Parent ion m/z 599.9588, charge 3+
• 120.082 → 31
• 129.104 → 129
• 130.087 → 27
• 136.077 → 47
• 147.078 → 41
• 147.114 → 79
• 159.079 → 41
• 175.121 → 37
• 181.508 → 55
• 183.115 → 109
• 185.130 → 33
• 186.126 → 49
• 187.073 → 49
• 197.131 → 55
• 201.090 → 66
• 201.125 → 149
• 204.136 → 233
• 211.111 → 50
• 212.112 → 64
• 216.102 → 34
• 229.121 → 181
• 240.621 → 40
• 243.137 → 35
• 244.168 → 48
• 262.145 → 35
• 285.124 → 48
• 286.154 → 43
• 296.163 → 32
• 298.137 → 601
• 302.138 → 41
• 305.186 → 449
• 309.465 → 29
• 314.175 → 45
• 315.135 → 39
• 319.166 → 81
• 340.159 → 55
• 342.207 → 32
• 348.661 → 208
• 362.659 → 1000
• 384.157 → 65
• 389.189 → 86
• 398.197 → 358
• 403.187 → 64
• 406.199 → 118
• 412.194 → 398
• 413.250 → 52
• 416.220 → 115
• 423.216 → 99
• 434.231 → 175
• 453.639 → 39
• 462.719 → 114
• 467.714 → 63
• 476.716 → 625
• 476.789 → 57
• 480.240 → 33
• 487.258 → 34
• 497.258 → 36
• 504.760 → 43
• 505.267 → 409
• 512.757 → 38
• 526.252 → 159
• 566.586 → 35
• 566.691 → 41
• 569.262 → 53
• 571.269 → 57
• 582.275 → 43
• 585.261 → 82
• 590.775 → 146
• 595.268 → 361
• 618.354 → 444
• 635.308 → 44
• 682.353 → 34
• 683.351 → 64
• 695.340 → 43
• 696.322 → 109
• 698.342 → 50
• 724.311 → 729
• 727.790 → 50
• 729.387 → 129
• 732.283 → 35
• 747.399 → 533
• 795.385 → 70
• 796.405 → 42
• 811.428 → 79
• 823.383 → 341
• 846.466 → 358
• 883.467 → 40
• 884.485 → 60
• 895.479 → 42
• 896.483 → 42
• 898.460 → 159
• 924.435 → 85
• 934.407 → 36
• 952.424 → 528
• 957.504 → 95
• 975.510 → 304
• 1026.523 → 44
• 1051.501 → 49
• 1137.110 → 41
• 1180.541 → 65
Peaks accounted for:
129.10,y1-H2O
130.09,y1-NH3
147.11,y1
159.08,int TG
185.13,int LA
186.13,y2-H2O
201.09,int AE
201.13,int EV-CO
204.14,y2
211.11,int EV-H2O
212.11,b3^2
229.12,int EV
240.62,b4^2
243.14,int EL
286.15,b2
296.16,int ELA-H2O
298.14,b5^2
302.14,int AET
305.19,y3
314.18,int ELA
342.21,int VEL
362.66,b6^2
403.19,b7-H2O^2
412.19,b7^2
416.22,y4-H2O
423.22,b3
434.23,y4
467.71,b8-H2O^2
476.72,b8^2
480.24,b4
487.26,y5-H2O
505.27,y5
526.25,b9^2
590.78,b10^2
595.27,b5
618.35,y6
724.31,b6
729.39,y7-H2O
747.40,y7
795.39,a7
823.38,b7
846.47,y8
924.44,a8
934.41,b8-H2O
952.42,b8
957.50,y9-H2O
975.51,y9
1051.50,b9
1180.54,b10
Leading candidate: REHGDEVEVELAETGK
Assignment confidence: 99%
Modified residues: none
Chemical formula: C74H120N22O30
Theoretical neutral mass: 1796.8541 Da
Precursor error: +0.3 ppm
Matched intensity: 75%
Backbone bonds with an ion: 14 of 15
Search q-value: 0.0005
Measured neutral mass: 1796.855 Da
Stretches of unproven order: R1-E2

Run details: The sample was taken from Drosophila melanogaster. The sample: strain: Schneider 2 (S2) cells; material: cultured cells; medium: Sf-900II serum-free medium. Cleavage enzyme: trypsin.